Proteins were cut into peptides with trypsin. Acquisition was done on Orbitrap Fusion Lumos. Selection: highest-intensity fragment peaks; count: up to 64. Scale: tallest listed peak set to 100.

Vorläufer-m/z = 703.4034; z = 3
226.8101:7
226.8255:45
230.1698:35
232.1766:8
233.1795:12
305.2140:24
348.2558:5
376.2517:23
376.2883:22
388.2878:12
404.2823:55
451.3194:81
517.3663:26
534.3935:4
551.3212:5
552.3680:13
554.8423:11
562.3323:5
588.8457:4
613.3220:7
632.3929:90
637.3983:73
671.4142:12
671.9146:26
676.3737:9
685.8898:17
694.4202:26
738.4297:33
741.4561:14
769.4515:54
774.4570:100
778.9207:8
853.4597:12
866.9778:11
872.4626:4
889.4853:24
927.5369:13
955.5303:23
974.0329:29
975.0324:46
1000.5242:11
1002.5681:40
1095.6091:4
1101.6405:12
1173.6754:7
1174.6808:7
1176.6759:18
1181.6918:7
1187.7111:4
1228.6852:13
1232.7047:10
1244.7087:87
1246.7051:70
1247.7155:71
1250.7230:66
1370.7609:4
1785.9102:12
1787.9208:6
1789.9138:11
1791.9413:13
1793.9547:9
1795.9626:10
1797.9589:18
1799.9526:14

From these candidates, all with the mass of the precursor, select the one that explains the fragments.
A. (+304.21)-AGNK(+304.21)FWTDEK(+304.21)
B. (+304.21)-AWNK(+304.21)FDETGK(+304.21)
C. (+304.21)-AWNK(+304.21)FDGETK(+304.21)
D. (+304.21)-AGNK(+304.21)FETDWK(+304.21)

It is C, (+304.21)-AWNK(+304.21)FDGETK(+304.21). Matches among the b and y ions: 3 for A, 11 for B, 13 for C and 5 for D.

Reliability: 99%
Interpreted peaks:
* 305.2140 = intact tag
* 348.2558 = a1
* 376.2517 = b1
* 451.3194 = y1
* 552.3680 = y2
* 554.8423 = b4^2
* 562.3323 = b2
* 676.3737 = b3
* 685.8898 = b6^2
* 738.4297 = y4
* 778.9207 = b8^2
* 853.4597 = y5
* 866.9778 = y9^2
* 1000.5242 = y6
* 1370.7609 = b6